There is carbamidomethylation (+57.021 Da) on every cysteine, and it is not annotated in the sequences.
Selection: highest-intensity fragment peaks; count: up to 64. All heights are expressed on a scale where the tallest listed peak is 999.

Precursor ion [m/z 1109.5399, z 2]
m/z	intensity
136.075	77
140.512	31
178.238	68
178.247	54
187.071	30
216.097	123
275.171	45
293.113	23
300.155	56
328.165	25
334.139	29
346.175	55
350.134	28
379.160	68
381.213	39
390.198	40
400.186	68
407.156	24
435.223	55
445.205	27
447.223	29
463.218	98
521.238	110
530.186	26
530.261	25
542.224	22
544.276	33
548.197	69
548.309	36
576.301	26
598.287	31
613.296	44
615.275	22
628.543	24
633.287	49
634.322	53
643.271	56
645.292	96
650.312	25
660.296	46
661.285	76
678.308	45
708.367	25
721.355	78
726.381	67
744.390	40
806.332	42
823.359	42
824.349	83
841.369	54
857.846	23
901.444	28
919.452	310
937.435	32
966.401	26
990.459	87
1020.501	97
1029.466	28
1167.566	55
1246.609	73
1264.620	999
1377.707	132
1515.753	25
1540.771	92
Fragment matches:
y3: 275.171
y4: 390.198
y5: 521.238
y6: 634.322
y7: 721.355
y9: 919.452
y10: 1020.501
y11: 1167.566
y12: 1264.620
y13: 1377.707
y14: 1540.771
b2: 216.097
b3: 379.160
b6: 678.308
b7: 841.369
y9-18: 901.444
y12-18: 1246.609
b5-17: 548.197
b6-18: 660.296
b6-17: 661.285
b7-18: 823.359
b7-17: 824.349
b8-17: 937.435
a6: 650.312
int(EG): 187.071
int(YE): 293.113
int(EGL): 300.155
int(PFT-18): 328.165
int(PFT): 346.175
int(YEG): 350.134
int(NYE): 407.156
int(FTPT): 447.223
int(YEGL): 463.218
int(PTSIM): 530.261
int(PFTPT): 544.276
int(PTSIMD): 645.292
imm. Y: 136.075
Best candidate: TNYEGLYIPFTPTSIMDGAK
Confidence: confident
Chemical formula: C101H152N22O32S | Mass error: -0.5 ppm | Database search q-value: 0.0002 | Order not shown by the fragments: T1-N2, E4-L6, P12-T13, G18-K20

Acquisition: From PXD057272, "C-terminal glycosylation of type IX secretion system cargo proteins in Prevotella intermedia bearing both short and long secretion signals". Biological source: Prevotella intermedia ATCC 25611 = DSM 20706. Experimental condition: strain: ATCC 25611; medium: brain-heart infusion and tryptic soy broth with hemin, vitamin K and cysteine; time: 24 h growth. enzyme=trypsin. Mass spectrometer: Orbitrap Fusion Lumos. Fragmentation method: HCD.